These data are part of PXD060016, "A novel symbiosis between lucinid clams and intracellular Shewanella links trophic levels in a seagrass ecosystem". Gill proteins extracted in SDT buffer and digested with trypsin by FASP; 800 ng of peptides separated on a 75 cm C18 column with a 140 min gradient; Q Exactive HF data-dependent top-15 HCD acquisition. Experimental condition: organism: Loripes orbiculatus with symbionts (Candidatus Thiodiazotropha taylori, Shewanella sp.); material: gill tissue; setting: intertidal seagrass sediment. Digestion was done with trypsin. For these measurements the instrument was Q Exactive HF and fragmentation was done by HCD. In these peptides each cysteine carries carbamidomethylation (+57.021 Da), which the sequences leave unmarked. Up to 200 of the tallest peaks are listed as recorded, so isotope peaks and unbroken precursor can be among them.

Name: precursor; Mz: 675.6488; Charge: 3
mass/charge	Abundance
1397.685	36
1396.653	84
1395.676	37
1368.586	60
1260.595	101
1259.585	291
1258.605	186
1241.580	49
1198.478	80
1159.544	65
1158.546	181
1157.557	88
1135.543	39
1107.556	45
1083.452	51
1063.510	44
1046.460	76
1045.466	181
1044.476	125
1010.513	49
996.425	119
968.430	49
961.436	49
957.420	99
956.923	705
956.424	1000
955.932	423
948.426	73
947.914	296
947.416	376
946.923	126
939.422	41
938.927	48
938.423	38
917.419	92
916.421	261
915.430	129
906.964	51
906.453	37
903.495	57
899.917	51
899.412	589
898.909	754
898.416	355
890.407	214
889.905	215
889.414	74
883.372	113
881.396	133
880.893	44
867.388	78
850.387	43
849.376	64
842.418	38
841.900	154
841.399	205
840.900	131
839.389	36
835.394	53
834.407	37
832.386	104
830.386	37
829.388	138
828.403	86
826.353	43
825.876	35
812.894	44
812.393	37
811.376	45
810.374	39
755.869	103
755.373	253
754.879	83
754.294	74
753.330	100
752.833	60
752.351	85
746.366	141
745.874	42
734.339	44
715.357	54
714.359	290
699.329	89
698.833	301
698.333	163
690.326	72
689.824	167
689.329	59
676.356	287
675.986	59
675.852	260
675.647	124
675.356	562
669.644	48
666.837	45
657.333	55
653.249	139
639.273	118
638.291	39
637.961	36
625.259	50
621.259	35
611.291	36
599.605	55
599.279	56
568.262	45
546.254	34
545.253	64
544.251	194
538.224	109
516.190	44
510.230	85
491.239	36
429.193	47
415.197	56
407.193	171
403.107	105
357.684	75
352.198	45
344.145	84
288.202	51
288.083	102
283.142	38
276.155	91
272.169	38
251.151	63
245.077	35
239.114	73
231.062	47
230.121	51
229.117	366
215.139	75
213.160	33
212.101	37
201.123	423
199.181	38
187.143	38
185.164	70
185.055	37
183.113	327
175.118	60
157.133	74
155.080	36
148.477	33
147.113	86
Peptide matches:
1) LDDGDIHTLESN[Deamidated]GLHMEK (98%)
Mods: deamidation on N12 | Elemental formula: C84H133N23O33S | Calculated monoisotopic mass: 2023.9157 Da | Precursor error: +4.4 ppm | Explained intensity: 63% | Bond coverage: 17 of 17 | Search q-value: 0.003 | Protein match: Adenylyl-sulfate reductase subunit beta (aprB, A0A9E4N5I5) | Protein positions: 139-156 | Precursor neutral mass: 2023.925 Da
Annotated peaks: 147.113 -> y(1)+; 187.143 -> TL-CO internal; 201.123 -> a(2)+; 215.139 -> TL internal; 229.117 -> b(2)+; 230.121 -> b(2)+ isotope; 231.062 -> DD internal; 239.114 -> HT internal; 251.151 -> IH internal; 276.155 -> y(2)+; 288.083 -> DDG internal; 344.145 -> b(3)+; 352.198 -> IHT internal; 357.684 -> y(6)++; 403.107 -> DDGD internal; 407.193 -> y(3)+; 415.197 -> y(7)++; 516.190 -> b(5)+; 544.251 -> y(4)+; 545.253 -> y(4)+ isotope; 546.254 -> y(4)+ 2nd isotope; 599.605 -> y(16)+++; 657.333 -> y(5)+; 669.644 -> parent-H2O+++; 675.647 -> parent+++; 675.986 -> parent+++ isotope; 689.824 -> y(12)-H2O++; 690.326 -> y(12)-H2O++ isotope; 698.833 -> y(12)++; 699.329 -> y(12)++ isotope; 714.359 -> y(6)+; 715.357 -> y(6)+ isotope; 746.366 -> y(13)-H2O++; 755.373 -> y(13)++; 755.869 -> y(13)++ isotope; 811.376 -> y(7)-H2O+; 812.894 -> y(14)++; 829.388 -> y(7)+; 830.386 -> y(7)+ isotope; 832.386 -> y(15)-H2O++; 839.389 -> a(8)+; 841.399 -> y(15)++; 841.900 -> y(15)++ isotope; 849.376 -> b(8)-H2O+; 850.387 -> b(8)-H2O+ isotope; 867.388 -> b(8)+; 889.905 -> y(16)-H2O++; 890.407 -> y(16)-H2O++ isotope; 898.416 -> y(8)-H2O+; 898.909 -> y(16)++; 899.412 -> y(16)++ isotope; 899.917 -> y(16)++ 2nd isotope; 916.421 -> y(8)+; 917.419 -> y(8)+ isotope; 947.416 -> y(17)-H2O++; 947.914 -> y(17)-H2O++ isotope; 956.424 -> y(17)++; 956.923 -> y(17)++ isotope; 957.420 -> y(17)++ 2nd isotope; 1045.466 -> y(9)+; 1046.460 -> y(9)+ isotope; 1158.546 -> y(10)+; 1159.544 -> y(10)+ isotope; 1241.580 -> y(11)-H2O+; 1259.585 -> y(11)+; 1260.595 -> y(11)+ isotope; 1368.586 -> b(13)+; 1396.653 -> y(12)+